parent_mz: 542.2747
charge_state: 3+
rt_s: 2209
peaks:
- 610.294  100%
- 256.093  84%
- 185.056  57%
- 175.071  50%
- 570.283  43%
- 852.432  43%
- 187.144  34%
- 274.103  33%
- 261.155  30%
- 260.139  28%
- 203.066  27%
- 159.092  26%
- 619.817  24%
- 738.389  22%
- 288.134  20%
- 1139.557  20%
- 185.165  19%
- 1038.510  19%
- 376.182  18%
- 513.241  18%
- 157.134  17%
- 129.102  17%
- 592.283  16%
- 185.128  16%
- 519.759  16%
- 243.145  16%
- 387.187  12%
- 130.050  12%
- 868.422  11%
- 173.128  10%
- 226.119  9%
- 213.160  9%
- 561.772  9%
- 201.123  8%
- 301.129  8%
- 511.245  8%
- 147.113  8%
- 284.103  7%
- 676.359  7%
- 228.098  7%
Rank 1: DSALVTWNKPHDGGK
Conf.: 99%
Formula: C71H109N21O23; Intensity explained: 92%; From protein: Titin (TTN, Q8WZ42); Position in protein: 17953-17967
Fragment ions:
ion	m/z
y1-H2O	129.102
y1	147.113
internal AL-CO	157.134
imm. W	159.092
internal VT-CO	173.128
a2	175.071
b2-H2O	185.056
internal AL	185.128
internal LV-CO	185.165
internal VT	201.123
b2	203.066
internal LV	213.160
y3-H2O	243.145
b3-H2O	256.093
internal TW-CO	260.139
y3	261.155
b3	274.103
internal TW	288.134
internal WN	301.129
y4	376.182
b4	387.187
y9-NH3^2	511.245
y5	513.241
y9^2	519.759
y10-NH3^2	561.772
y10^2	570.283
y6-H2O	592.283
y6	610.294
y11^2	619.817
y12^2	676.359
y7	738.389
y8	852.432
y9	1038.510
y10	1139.557

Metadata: Sample origin: Homo sapiens. Enzymatic digestion was performed using trypsin. Fragment ions were generated by HCD.